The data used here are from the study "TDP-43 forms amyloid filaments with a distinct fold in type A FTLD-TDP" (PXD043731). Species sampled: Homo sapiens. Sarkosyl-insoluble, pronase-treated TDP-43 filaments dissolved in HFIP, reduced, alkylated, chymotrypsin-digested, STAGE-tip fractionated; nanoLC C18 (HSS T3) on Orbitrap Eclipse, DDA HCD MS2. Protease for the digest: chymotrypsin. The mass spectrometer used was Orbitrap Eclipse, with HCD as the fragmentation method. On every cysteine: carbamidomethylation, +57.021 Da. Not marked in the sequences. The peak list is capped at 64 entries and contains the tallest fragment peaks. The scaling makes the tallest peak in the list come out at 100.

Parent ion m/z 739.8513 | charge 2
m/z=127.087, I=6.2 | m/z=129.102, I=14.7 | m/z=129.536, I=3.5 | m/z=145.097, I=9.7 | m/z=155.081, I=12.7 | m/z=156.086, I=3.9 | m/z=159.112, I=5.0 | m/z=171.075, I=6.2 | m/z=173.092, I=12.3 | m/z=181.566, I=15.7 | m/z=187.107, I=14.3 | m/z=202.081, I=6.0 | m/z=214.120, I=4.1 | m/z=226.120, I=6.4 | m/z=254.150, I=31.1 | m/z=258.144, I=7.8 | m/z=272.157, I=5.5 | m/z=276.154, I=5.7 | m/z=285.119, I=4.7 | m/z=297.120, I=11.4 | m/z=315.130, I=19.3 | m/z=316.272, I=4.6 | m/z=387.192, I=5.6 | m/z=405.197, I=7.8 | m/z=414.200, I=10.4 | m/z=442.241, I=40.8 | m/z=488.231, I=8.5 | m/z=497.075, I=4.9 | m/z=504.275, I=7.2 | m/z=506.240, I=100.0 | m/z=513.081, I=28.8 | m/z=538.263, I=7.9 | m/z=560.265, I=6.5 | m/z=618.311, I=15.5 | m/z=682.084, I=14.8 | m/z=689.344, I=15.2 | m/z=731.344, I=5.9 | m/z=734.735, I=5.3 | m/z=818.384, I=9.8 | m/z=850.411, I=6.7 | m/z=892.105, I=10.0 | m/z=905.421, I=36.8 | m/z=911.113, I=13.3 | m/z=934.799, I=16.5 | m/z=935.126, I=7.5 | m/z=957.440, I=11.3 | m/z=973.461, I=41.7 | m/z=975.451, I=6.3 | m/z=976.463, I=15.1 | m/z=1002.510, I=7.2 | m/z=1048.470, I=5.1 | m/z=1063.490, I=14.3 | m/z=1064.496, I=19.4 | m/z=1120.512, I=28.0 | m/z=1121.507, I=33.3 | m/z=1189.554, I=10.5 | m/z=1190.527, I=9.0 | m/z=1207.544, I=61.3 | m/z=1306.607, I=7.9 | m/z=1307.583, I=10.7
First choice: ATVSGSASEANVEEK
Est. probability: 0.99
Mods: none
Molecular formula: C59H99N17O27
Calculated monoisotopic mass: 1477.6896 Da
Backbone bonds with an ion: 12 of 14
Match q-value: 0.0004
Protein match: Unconventional myosin-Va (MYO5A, Q9Y4I1)
Residues: 181-195
Protein's organism: Homo sapiens
Residues whose order the peaks leave open: A1-T2, E14-K15
Explained peaks: 276.154 is y(2) +EK, 405.197 is y(3) +E, 504.275 is y(4) +V, 618.311 is y(5) +N, 689.344 is y(6) +A, 818.384 is y(7) +E, 905.421 is y(8) +S, 976.463 is y(9) +A, 1063.490 is y(10) +S, 1120.512 is y(11) +G, 1207.544 is y(12) +S, 1306.607 is y(13) +V, 173.092 is b(2) +AT, 272.157 is b(3) +V, 975.451 is b(11), 129.102 is y(1)-H2O, 258.144 is y(2)-H2O, 387.192 is y(3)-H2O, 1189.554 is y(12)-H2O, 1190.527 is y(12)-NH3, 155.081 is b(2)-H2O, 254.150 is b(3)-H2O, 957.440 is b(11)-H2O, 145.097 is a(2), 731.344 is precursor-NH3^2+, 159.112 is internal-VS-CO, 187.107 is internal-VS, 214.120 is internal-NV, 297.120 is internal-EAN-H2O, 315.130 is internal-EAN, 414.200 is internal-EANV, 156.086 is b(2)-H2O 13C, 1121.507 is y(11) 13C